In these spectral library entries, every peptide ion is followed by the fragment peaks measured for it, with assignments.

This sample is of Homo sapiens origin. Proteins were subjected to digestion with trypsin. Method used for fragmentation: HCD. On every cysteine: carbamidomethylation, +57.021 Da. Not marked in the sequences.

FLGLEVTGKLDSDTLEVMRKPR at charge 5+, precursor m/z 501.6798
120.0822	734	imm(F)
127.0880	151	?
129.1038	272	?
143.1194	348	internal-LG-CO
159.0932	67	?
171.1143	239	internal-LG
175.1207	64	y1
183.1147	70	internal-VT-H2O
186.1257	162	internal-GK
201.1253	102	internal-VT
233.1672	677	a2
258.1631	122	?
261.1623	279	b2
286.1586	88	?
287.1726	87	internal-TGK
299.0648	130	?
300.1571	127	internal-GLE
318.1845	290	b3
393.7462	276	y6++
400.2635	98	?
403.2746	160	a4
431.2692	95	b4
447.2255	67	?
449.2644	90	y7-H2O++
449.7552	102	y7-NH3++
458.2678	999	y7++
468.2196	69	?
486.5674	621	?
495.5728	89	?
514.8108	666	y8++
532.3182	109	a5
555.7515	77	?
560.3124	186	b5
563.3175	177	y14+++
564.7587	132	?
565.3339	521	y9++
576.3190	65	?
577.7722	108	?
582.3231	261	y15+++
586.7738	348	?
587.2634	143	?
608.7872	314	?
610.0053	191	?
616.0060	905	y16+++
622.8492	193	y10++
643.0263	97	?
643.3629	150	?
649.0293	384	y17+++
657.7903	187	?
666.3649	249	y11++
670.8060	78	?
679.8119	376	?
680.0350	160	?
680.2984	266	?
686.0388	300	?
692.0428	200	y18+++
701.8246	288	?
714.8752	86	y12-H2O++
717.3515	99	?
723.8773	483	y12++
742.7416	108	?
771.4099	117	y13-H2O++
780.4215	619	y13++
872.9787	131	y15++
Confidence in the match: 99%

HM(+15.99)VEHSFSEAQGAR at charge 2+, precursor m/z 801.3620
110.0723	519	imm(H)
110.0784	60	?
117.3136	25	?
122.0729	26	?
123.0565	31	?
133.6904	28	?
148.0879	65	?
165.5197	37	?
175.1201	104	y1
176.0830	74	?
193.1092	255	?
203.1056	39	?
204.0784	288	?
221.1047	766	b2-CH4SO
249.0991	53	?
260.0246	38	?
284.5678	39	?
285.1039	326	b2
302.1629	680	?
303.1774	109	y3
306.5202	41	?
320.1740	110	b3-CH4SO
366.1653	51	b3-H2O
384.1744	59	b3
421.2272	73	?
431.2440	61	y4
449.2175	305	b4-CH4SO
502.2764	485	y5
513.2124	75	b4
558.2850	68	?
718.3509	310	y7
739.9798	57	?
767.8160	54	?
769.3619	88	prec-CH4SO++
865.4224	431	y8
948.3865	57	?
952.4535	999	y9
1089.5106	817	y10
1200.5284	64	?
1218.5577	391	y11
1317.6276	446	y12
1318.6097	379	?
Confidence in the match: 99%